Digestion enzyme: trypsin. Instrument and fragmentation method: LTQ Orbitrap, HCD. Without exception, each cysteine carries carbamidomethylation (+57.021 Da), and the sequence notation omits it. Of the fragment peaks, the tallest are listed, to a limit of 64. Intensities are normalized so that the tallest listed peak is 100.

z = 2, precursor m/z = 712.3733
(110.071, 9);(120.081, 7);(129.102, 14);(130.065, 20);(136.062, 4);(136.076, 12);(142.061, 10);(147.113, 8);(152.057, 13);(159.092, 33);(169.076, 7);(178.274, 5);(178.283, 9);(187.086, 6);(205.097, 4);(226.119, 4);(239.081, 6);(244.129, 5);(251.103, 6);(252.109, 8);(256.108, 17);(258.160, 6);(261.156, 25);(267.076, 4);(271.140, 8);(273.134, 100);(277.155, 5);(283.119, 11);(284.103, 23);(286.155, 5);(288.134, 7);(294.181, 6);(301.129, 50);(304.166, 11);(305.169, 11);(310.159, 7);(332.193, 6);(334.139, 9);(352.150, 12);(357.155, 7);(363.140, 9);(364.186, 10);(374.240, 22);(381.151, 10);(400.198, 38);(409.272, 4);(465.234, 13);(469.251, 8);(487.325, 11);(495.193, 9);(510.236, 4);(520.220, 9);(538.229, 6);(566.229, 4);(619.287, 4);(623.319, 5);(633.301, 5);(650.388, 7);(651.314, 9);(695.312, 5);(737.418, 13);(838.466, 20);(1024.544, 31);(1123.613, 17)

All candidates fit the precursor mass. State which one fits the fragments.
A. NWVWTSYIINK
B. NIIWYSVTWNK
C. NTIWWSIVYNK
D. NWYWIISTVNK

A: NWVWTSYIINK. Totals of matched b and y ions: 11 for A, 2 for B, 2 for C and 4 for D.

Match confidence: confident
Peaks accounted for: 273.134 (a2), 301.129 (b2), 400.198 (b3), 159.092 (W immonium), 1024.544 (y8), 261.156 (y2), 284.103 (b2-17), 374.240 (y3), 838.466 (y7), 1123.613 (y9), 129.102 (y1-18), 737.418 (y6), 465.234 (int TSYI), 136.076 (Y immonium), 352.150 (int TSY), 487.325 (y4), 283.119 (b2-18), 364.186 (int SYI), 334.139 (int TSY-18), 147.113 (y1), 650.388 (y5), 288.134 (int WT), 258.160 (int WV-28), 538.229 (int WTSY), 251.103 (int SY), 286.155 (int WV), 277.155 (int YI), 244.129 (y2-17)